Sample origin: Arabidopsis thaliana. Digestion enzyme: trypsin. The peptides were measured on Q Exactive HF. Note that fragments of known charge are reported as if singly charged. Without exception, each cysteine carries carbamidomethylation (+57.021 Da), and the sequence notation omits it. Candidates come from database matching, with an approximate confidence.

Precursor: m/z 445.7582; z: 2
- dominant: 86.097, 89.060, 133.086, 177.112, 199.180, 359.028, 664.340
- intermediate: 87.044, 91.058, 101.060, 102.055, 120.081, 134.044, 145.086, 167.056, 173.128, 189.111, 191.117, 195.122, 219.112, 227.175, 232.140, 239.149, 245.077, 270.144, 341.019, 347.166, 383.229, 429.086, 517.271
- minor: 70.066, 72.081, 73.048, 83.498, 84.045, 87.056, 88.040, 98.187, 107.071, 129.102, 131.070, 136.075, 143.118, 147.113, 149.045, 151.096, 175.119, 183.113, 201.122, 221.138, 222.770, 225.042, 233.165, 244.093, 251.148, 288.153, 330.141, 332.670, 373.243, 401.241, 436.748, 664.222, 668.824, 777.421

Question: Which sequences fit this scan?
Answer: LLFAVDGR
Chance of being right: 95%

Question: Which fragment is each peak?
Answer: 72.08: V immonium | 86.10: L/I immonium | 88.04: D immonium | 120.08: F immonium | 175.12: y1 | 199.18: a2 | 227.18: b2 | 232.14: y2 | 330.14: y3-NH3 | 332.67: y6++ | 347.17: y3 | 436.75: precursor-H2O++ | 517.27: y5 | 664.34: y6 | 777.42: y7

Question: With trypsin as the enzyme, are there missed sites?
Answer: No site was missed.

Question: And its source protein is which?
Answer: Omega-hydroxypalmitate O-feruloyl transferase (HHT1, Q94CD1), residues 311 to 318; number of other genes with the same peptide: 1.

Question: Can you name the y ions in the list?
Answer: y1, y2, y3, y5, y6 and y7.